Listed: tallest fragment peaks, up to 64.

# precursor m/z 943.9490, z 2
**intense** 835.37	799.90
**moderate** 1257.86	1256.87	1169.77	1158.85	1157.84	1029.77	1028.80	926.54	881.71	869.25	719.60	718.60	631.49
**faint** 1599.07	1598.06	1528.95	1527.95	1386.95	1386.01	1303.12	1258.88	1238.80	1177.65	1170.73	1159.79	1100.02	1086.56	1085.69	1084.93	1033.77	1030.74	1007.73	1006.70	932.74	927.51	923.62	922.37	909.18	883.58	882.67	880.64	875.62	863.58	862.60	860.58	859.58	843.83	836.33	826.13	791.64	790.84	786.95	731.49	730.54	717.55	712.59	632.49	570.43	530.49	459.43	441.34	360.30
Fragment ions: 360.30: y3, 459.43: y4, 530.49: y5, 718.60: y7, 881.71: y8, 1028.80: y9, 1157.84: y10, 1256.87: y11, 1386.01: y12, 1598.06: y14, 835.37: y15^2, 730.54: b7, 859.58: b8, 1006.70: b9, 1169.77: b10, 1527.95: b14, 712.59: b7-H2O, 631.49: b6 or y6, 719.60: y7 13C, 731.49: b7 13C, 860.58: b8 13C, 882.67: y8 13C, 1007.73: b9 13C, 1029.77: y9 13C, 1158.85: y10 13C, 1170.73: b10 13C, 1257.86: y11 13C, 1386.95: y12 13C, 1528.95: b14 13C, 1599.07: y14 13C
Ranking: {"FAAPDEVEFYSTAVNAR": "near certain, 99%"}
PTMs: none
Calculated monoisotopic mass: 1885.8846 Da

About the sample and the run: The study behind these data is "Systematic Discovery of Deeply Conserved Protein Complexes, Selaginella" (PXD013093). Species of origin: Selaginella moellendorffii. Experimental condition: run type: fraction series; material: green tissue; extract: native protein extract, size exclusion chromatography; fraction: SEC fraction 20. Proteolysis: trypsin. The mass spectrometer used for acquisition was Orbitrap Fusion Lumos. The fragment scans are low resolution (about ±0.5 m/z).